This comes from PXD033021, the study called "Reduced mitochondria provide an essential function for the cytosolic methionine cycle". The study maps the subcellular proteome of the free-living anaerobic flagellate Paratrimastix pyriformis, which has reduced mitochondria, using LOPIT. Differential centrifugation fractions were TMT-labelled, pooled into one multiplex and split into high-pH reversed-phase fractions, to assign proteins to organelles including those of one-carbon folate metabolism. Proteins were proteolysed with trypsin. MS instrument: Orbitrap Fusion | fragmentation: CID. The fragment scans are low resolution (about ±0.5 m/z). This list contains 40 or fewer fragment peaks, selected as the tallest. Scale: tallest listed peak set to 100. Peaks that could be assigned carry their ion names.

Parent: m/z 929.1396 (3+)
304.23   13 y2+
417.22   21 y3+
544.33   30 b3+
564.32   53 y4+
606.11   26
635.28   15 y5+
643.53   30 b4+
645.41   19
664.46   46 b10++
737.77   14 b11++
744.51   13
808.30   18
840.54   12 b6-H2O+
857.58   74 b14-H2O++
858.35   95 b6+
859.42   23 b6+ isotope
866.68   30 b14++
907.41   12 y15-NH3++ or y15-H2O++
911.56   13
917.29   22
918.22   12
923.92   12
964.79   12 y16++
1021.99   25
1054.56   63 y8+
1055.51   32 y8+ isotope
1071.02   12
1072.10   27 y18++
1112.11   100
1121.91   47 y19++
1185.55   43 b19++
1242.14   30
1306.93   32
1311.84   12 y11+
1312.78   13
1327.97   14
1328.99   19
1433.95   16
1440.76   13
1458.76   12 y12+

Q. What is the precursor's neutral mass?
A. In daltons, 2784.397, from (m/z − 1.00728) × 3.

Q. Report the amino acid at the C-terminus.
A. R (arginine).

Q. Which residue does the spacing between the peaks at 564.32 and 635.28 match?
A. Between the peaks lies a gap of 70.96, matching alanine (A), for which the residue mass is 71.04.

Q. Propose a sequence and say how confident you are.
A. (+229.16)-SNIVSQPSWVFGTVMC(+57.02)QAFLER, 0.99

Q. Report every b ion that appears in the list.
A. b3, b4, b6, b10, b11, b14 and b19.

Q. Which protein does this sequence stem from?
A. Neopullulanase 2 (PAPYR_9306, A0ABQ8UE99), residues 151 to 172.